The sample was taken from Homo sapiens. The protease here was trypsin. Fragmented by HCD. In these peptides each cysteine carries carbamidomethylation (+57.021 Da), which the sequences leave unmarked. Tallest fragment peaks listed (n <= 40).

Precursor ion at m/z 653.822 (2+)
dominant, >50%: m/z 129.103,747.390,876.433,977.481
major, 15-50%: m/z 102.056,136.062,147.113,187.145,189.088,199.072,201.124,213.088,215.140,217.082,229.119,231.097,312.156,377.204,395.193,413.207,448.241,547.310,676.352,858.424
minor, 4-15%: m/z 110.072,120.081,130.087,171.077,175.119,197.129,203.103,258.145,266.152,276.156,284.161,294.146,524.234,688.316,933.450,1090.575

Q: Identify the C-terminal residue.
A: Lysine, symbol K.

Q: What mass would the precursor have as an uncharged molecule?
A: Using (m/z − 1.00728) × 2, the mass is 1305.629 Da.

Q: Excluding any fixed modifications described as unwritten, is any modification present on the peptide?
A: No, none to report.

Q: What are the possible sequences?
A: ESLTEAEVATEK (almost certain)

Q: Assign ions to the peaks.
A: 147.113: y_1 | 276.156: y_2 | 377.204: y_3 | 448.241: y_4 | 547.310: y_5 | 676.352: y_6 | 747.390: y_7 | 876.433: y_8 | 977.481: y_9 | 217.082: b_2 | 129.103: y_1-H2O | 130.087: y_1-NH3 | 258.145: y_2-H2O | 858.424: y_8-H2O | 199.072: b_2-H2O | 312.156: b_3-H2O | 413.207: b_4-H2O | 102.056: a_1 | 189.088: a_2 | 187.145: internal-LT-CO | 197.129: internal-LT-H2O | 201.124: internal-SL | 203.103: internal-TE-CO | 213.088: internal-TE-H2O | 215.140: internal-LT | 229.119: internal-EV | 231.097: internal-TE

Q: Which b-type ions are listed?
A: b2.

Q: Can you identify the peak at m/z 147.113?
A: Assignment for m/z 147.113: y_1, i.e. the last residue (K), charge 1+.

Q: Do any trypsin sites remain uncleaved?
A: No missed sites.